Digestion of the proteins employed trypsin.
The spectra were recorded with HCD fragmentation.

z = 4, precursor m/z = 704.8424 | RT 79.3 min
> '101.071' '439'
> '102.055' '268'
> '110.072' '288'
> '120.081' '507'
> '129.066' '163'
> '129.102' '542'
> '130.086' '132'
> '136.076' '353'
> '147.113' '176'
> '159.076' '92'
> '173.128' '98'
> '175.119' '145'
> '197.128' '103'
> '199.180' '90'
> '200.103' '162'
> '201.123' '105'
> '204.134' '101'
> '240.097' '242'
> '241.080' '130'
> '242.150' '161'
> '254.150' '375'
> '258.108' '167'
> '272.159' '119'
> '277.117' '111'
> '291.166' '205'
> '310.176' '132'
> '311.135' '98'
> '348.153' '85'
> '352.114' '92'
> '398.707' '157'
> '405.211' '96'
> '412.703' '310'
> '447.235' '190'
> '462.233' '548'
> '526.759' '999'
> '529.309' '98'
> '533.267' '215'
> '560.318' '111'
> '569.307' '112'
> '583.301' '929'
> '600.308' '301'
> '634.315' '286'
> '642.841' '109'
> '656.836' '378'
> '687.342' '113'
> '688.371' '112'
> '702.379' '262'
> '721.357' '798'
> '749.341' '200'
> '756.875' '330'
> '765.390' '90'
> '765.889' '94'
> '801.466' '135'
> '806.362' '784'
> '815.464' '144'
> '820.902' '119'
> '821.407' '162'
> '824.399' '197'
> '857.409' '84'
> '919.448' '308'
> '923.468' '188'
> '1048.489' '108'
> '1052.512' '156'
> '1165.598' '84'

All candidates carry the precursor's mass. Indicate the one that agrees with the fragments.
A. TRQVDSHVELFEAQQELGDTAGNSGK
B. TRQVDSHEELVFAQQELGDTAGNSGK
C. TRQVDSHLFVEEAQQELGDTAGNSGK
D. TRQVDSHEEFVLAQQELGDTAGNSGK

Option A: TRQVDSHVELFEAQQELGDTAGNSGK.

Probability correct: 0.99
Marked peaks: 526.759: b9(2+), 583.301: b10(2+), 721.357: b12(2+), 806.362: y9, 462.233: y5, 129.102: y1-H2O, 120.081: immonium F, 101.071: immonium Q, 656.836: b11(2+), 756.875: b13(2+), 412.703: b7(2+), 919.448: y10, 600.308: b5, 110.072: immonium H, 634.315: y7, 102.055: immonium E, 240.097: int QE-H2O, 533.267: y6, 291.166: y3, 749.341: y8, 824.399: b7, 923.468: b8, 147.113: y1, 258.108: int QE, 129.066: int AG, 200.103: int AQ, 821.407: b14(2+)+i, 1052.512: b9, 130.086: y1-NH3, 820.902: b14(2+), 687.342: b6, 277.117: int FE, 1048.489: y11, 204.134: y2, 405.211: y4, 348.153: int FEA, 1165.598: b10